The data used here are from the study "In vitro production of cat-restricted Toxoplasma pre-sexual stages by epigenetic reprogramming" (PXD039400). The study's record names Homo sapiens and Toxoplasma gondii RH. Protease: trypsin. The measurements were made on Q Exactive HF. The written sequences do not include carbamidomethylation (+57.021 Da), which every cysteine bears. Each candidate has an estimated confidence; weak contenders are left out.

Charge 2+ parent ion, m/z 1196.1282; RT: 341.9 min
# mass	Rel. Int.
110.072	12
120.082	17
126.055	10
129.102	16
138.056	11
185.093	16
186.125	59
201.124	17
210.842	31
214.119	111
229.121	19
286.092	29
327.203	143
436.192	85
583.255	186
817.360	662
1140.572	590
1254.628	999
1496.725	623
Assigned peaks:
1254.628  y(10)
817.360  y(6)
1140.572  y(9)
583.255  y(4)
327.203  b(3)
214.119  b(2)
436.192  y(3)
186.125  a(2)
120.082  immonium F
201.124  internal-LS
129.102  y(1)-H2O
Assignment: NVIINDQVAAVNPLLSFFCEK, strong
Molecular formula: C108H171N27O32S | Error: +4.8 ppm | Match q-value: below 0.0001 | Measured neutral mass: 2390.242 Da | Stretches of unproven order: N1-V2, I4-V11, P13-L15, S16-F17, C19-K21